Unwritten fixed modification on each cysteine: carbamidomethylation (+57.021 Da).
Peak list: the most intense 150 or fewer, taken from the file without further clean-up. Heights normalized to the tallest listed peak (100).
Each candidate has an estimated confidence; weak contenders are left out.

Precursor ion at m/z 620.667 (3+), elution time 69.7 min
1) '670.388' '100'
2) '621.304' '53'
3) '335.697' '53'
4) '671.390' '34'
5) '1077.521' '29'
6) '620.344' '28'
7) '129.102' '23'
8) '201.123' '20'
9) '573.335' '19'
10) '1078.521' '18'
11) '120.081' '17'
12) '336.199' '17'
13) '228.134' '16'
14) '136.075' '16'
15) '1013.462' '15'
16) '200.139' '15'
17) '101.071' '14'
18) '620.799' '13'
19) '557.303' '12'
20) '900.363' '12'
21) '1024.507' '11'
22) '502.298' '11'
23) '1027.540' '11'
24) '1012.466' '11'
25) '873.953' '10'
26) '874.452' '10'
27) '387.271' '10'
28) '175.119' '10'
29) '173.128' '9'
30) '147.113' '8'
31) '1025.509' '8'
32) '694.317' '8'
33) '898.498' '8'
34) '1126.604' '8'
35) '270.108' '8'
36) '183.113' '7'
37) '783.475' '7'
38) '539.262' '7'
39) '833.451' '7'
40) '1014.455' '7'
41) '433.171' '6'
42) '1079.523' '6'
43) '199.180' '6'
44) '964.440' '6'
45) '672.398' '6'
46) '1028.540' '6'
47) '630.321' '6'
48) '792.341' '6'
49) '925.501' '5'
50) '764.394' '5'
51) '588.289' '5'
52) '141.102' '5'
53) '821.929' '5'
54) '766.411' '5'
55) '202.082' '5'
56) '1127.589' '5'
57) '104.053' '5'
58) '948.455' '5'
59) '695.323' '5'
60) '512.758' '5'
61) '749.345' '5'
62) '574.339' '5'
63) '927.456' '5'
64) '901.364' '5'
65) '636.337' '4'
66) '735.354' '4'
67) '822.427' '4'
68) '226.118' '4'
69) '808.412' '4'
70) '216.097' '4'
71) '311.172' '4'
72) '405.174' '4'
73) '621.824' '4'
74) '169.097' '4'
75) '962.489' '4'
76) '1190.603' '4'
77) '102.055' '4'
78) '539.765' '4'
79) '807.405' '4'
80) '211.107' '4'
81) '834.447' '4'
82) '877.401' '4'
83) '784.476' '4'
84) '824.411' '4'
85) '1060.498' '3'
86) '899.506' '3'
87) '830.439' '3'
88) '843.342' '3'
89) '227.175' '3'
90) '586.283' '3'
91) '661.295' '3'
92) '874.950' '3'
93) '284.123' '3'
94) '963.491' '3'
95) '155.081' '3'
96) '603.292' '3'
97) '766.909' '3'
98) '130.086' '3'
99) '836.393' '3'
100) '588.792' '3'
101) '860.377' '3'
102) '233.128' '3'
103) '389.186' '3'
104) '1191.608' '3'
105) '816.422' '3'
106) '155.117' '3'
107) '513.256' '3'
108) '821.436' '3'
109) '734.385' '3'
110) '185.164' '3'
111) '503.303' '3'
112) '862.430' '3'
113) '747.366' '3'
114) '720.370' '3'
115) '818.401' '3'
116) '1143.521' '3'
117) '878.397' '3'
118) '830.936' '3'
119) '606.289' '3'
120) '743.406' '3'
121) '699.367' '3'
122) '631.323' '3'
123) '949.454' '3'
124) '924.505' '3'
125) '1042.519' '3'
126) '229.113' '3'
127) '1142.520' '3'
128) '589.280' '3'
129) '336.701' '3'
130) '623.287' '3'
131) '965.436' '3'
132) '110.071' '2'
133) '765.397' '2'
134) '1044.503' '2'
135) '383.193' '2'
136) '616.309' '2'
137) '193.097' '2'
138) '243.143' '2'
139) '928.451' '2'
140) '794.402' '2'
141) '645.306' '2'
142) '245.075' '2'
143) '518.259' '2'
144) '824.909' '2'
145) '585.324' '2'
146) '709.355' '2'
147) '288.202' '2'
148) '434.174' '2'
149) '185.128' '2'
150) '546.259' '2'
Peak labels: y1+ +R = 175.119, y2+ +L = 288.202, y3+ +V = 387.271, y4+ +D = 502.298, y5+ +A = 573.335, y6+ +P = 670.388, y6++ = 335.697, y7+ +I = 783.475, y8+ +D = 898.498, y9+ +E = 1027.540, y10+ +V = 1126.604, y13++ +YNK = 766.411, y14++ +Q = 830.439, y15++ +S = 873.953, b2+ +LS = 201.123, b5+ +QYN = 606.289, b6+ +K = 734.385, b7+ +V = 833.451, b8+ +E = 962.489, b9+ +D = 1077.521, b9++ = 539.262, b10+ +I = 1190.603, y4-NH3++ = 243.143, y14-H2O++ = 821.436, y14-NH3++ = 821.929, b2-H2O+ = 183.113, b3-H2O+ = 311.172, b7-NH3+ = 816.422, b9-NH3+ = 1060.498, a2+ = 173.128, internal PA-CO = 141.102, internal PA = 169.097, internal SQ = 216.097, internal ED = 245.075, internal PAD = 284.123, internal PADV = 383.193, Q immonium = 101.071, E immonium = 102.055, Y immonium = 136.075, y6++ iso1 = 336.199, y6++ iso2 = 336.701, y4+ iso1 = 503.303, b9++ iso1 = 539.765, y5+ iso1 = 574.339, y6+ iso1 = 671.390, y6+ iso2 = 672.398, y13++ iso1 = 766.909, y7+ iso1 = 784.476, y14-NH3++ iso1 = 822.427, y14++ iso1 = 830.936, b7+ iso1 = 834.447, y15++ iso1 = 874.452, y15++ iso2 = 874.950, y8+ iso1 = 899.506, b8+ iso1 = 963.491, y9+ iso1 = 1028.540, b9+ iso1 = 1078.521, b9+ iso2 = 1079.523, b10+ iso1 = 1191.608
Sequences that fit:
* LSQYNKVEDIPADVLR (firm)
PTMs: none | Calculated mass: 1858.9789 Da | Cleavages seen: 14 of 15 | Precursor neutral mass: 1858.979 Da
Apparently also in the isolation window: MKVDNFTPYQFNEVK/3 at m/z 620.64, with y1+ = 147.113, y5+ = 636.337, b6+ = 735.354, y6+ = 764.394, b7+ = 836.393, y7+ = 927.456, y8+ = 1024.507

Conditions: The protease used was trypsin. Tandem mass spectra were obtained on Orbitrap Exploris 480 by means of HCD fragmentation.